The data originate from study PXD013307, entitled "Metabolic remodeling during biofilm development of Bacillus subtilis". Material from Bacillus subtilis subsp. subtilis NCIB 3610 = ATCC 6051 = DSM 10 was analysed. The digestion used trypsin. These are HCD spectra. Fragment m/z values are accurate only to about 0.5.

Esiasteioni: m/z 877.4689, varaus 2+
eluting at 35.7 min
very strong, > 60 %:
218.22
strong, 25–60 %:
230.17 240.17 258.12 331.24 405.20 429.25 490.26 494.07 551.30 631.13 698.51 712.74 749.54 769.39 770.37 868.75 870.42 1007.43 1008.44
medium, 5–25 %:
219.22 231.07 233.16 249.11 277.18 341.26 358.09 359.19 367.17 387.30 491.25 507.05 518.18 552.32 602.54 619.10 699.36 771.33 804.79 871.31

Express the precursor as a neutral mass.
1752.923 Da, found by subtracting 1.00728 from the m/z and multiplying the difference by 2.

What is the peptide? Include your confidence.
* KEFITQHTAFGYLAK | 99%

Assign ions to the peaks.
* 218.22 = y2
* 230.17 = a2
* 240.17 = b2-H2O
* 258.12 = b2
* 331.24 = y3
* 387.30 = b3-H2O
* 405.20 = b3
* 490.26 = a4
* 494.07 = y4
* 518.18 = b4
* 551.30 = y5
* 552.32 = y5 iso1
* 602.54 = b10^2 or b5-NH3
* 619.10 = b5 or y11^2
* 698.51 = y6
* 699.36 = y6 iso1
* 769.39 = y7
* 868.75 = parent-H2O^2
* 870.42 = y8
* 871.31 = y8 iso1
* 1007.43 = y9

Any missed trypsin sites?
Missed cleavages: 1; C-terminal to K1.

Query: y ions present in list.
y2, y3, y4, y5, y6, y7, y8 and y9.

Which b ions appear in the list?
b2, b3 and b4.